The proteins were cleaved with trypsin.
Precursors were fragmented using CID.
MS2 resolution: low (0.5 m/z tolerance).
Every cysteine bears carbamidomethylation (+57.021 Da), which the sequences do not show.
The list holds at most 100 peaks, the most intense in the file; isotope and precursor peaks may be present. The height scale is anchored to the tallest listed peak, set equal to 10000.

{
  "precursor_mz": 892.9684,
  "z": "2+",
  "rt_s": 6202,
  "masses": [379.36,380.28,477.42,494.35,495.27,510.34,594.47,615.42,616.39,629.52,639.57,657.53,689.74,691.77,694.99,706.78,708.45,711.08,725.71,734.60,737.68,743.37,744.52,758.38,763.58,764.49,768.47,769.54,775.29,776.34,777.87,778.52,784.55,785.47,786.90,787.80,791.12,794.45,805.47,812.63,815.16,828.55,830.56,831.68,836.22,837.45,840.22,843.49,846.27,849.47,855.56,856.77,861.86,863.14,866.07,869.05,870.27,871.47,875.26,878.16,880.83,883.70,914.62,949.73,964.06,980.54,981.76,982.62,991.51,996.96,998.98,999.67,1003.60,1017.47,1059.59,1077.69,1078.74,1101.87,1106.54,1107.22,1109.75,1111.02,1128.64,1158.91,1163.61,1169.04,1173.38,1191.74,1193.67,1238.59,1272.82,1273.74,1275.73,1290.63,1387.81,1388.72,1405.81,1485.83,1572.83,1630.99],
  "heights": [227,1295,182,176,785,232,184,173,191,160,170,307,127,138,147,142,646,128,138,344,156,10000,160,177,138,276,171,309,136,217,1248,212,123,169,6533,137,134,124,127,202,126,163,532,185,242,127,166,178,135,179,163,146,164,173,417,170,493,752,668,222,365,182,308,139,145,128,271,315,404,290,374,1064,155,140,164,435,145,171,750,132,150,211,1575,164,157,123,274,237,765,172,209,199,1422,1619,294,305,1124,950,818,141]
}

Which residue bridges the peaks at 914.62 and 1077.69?
Observed 163.07, residue mass 163.06, matched to tyrosine (Y).

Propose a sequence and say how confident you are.
* VLSPLFEQYNVDPQK[+8.0142] (0.99)

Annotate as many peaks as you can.
379.36: b4-H2O
380.28: y3
495.27: y4
510.34: b5
657.53: b6
708.45: y6
743.37: y12(2+)
769.54: b7-NH3
777.87: y13-H2O(2+)
786.90: y13(2+)
871.47: y7
914.62: b8
982.62: y8-NH3
999.67: y8
1077.69: b9
1078.74: b9 M+1
1128.64: y9
1191.74: b10
1272.82: b11-H2O
1275.73: y10
1290.63: b11
1387.81: b12-H2O
1405.81: b12
1485.83: y12
1572.83: y13

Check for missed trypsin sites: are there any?
Zero missed sites.